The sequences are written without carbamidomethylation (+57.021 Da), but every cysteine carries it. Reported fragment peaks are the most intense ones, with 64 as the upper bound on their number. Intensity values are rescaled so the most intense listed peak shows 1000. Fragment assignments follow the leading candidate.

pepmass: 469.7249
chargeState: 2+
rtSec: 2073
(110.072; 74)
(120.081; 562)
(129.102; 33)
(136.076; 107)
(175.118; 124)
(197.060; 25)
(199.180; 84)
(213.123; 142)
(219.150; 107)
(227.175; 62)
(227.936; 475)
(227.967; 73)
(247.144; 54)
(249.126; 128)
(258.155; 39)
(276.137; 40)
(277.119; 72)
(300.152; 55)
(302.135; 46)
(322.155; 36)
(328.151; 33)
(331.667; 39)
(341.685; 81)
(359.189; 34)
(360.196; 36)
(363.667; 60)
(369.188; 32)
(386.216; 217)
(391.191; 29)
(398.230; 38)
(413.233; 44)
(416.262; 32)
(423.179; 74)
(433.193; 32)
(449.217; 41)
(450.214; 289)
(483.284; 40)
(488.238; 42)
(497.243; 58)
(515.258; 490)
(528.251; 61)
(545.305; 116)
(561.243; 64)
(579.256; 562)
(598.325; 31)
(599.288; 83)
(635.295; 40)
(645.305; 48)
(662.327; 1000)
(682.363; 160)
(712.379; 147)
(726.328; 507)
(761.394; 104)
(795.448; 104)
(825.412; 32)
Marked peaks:
- y1 +R, 175.118
- y2 +M[Oxidation], 322.155
- y3 +Q, 450.214
- y4 +E, 579.256
- y5 +F, 726.328
- y5²⁺, 363.667
- b2 +[Acetyl]-AV, 213.123
- b3 +F, 360.196
- y2-CH4SO, 258.155
- y3-CH4SO, 386.216
- y3-NH3, 433.193
- y4-CH4SO, 515.258
- y4-H2O, 561.243
- y5-CH4SO, 662.327
- y5-CH4SO²⁺, 331.667
- y6-CH4SO, 761.394
- b5-H2O, 599.288
- imm F, 120.081
Likeliest peptide: [Acetyl]-AVFEQM[Oxidation]R
Certainty: 0.99
PTMs: acetylation on the N-terminus and oxidation on M6
Molecular formula: C40H63N11O13S
Calculated monoisotopic mass: 937.4328 Da
Mass error: +2.7 ppm
Bonds covered: 5 of 6
From protein: Eukaryotic translation initiation factor 3 subunit K (EIF3K, A0A0P6J1Z2)
Protein positions: 2-8
Taxon: Heterocephalus glaber
Neutral mass: 937.435 Da
Likely also present: M[Oxidation]KM[Oxidation]PYTEAVIHEIQR (4+, m/z 470.23): b2 276.137, y3 416.262, y4 545.305, y5 682.363, y6 795.448

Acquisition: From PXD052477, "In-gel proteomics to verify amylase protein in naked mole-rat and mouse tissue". The study's record names Mus musculus and Heterocephalus glaber. Conditions of this sample: extract: in-gel tryptic digest. The enzyme used for digestion was trypsin. Fragment spectra were generated by HCD and measured on Orbitrap Exploris 480.